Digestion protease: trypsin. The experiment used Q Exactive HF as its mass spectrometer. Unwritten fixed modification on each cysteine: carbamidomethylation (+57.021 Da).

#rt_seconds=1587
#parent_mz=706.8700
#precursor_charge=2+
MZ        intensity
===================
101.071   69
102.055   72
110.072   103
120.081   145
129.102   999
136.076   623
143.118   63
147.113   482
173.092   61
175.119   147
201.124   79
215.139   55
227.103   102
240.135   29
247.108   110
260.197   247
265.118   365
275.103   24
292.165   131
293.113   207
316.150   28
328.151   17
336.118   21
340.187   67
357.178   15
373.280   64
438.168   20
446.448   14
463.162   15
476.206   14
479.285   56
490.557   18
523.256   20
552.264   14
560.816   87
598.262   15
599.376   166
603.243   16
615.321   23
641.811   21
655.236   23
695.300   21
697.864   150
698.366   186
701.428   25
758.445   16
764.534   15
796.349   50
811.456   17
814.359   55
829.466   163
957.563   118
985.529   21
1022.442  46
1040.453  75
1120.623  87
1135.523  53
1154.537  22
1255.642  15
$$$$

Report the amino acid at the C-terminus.
Lysine, i.e. K.

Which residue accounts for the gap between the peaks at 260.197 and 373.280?
Between the peaks lies a gap of 113.083, matching leucine or isoleucine (L/I), for which the residue mass is 113.084.

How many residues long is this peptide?
11 residues long.

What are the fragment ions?
y1 +K 147.113
y2 +L 260.197
y3 +I 373.280
y5 +PE 599.376
y7 +ET 829.466
y8 +K 957.563
y8(2+) 479.285
y9 +Y 1120.623
y9(2+) 560.816
b2 +EY 293.113
b6 814.359
b8 +PE 1040.453
y1-18 129.102
y7-18 811.456
b2-18 275.103
b3-18 438.168
b5-18 695.300
b6-18 796.349
b8-18 1022.442
b9-18 1135.523
a1 102.055
a2 265.118
precursor-18(2+) 697.864
int. PE 227.103
int. YK 292.165
int. ETP 328.151
int. PEI 340.187
immonium Y 136.076
precursor-18(2+) 13C 698.366

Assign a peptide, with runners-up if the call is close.
EYYKETPEILK
Chance of being right: 99%

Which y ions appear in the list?
y1, y2, y3, y5, y7, y8 and y9.

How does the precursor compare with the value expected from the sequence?
The calculated m/z equals 706.8690; accordingly, the error equals +1.4 ppm.

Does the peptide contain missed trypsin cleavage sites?
1 altogether: after K4.